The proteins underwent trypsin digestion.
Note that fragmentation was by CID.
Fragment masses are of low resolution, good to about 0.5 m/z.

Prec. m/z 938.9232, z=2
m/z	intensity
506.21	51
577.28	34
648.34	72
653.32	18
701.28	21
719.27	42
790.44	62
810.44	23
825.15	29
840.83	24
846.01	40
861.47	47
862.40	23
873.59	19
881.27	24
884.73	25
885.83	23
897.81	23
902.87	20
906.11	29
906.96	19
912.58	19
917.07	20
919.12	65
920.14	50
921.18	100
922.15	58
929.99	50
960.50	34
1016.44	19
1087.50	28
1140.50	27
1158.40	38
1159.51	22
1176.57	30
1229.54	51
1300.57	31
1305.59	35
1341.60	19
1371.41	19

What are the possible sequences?
DAAEGQESEVAAAATEEAK
Estimated confidence: 0.99
Other possibilities: none in contention

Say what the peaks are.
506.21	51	?
577.28	34	y5
648.34	72	y6
653.32	18	y13 2+
701.28	21	b7
719.27	42	y7
790.44	62	y8
810.44	23	y16 2+
825.15	29	?
840.83	24	?
846.01	40	y17 2+
861.47	47	y9
862.40	23	y9 iso1
873.59	19	?
881.27	24	?
884.73	25	?
885.83	23	?
897.81	23	?
902.87	20	?
906.11	29	?
906.96	19	?
912.58	19	?
917.07	20	?
919.12	65	?
920.14	50	?
921.18	100	?
922.15	58	?
929.99	50	precursor-H2O 2+
960.50	34	y10
1016.44	19	b10
1087.50	28	b11
1140.50	27	b12-H2O
1158.40	38	b12
1159.51	22	?
1176.57	30	y12
1229.54	51	b13
1300.57	31	b14
1305.59	35	y13
1341.60	19	?
1371.41	19	?

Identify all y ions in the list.
y5, y6, y7, y8, y9, y10, y12, y13, y16 and y17.

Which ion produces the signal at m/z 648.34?
You are looking at y6 at m/z 648.34, which corresponds to the last 6 residues (ATEEAK), charge 1+.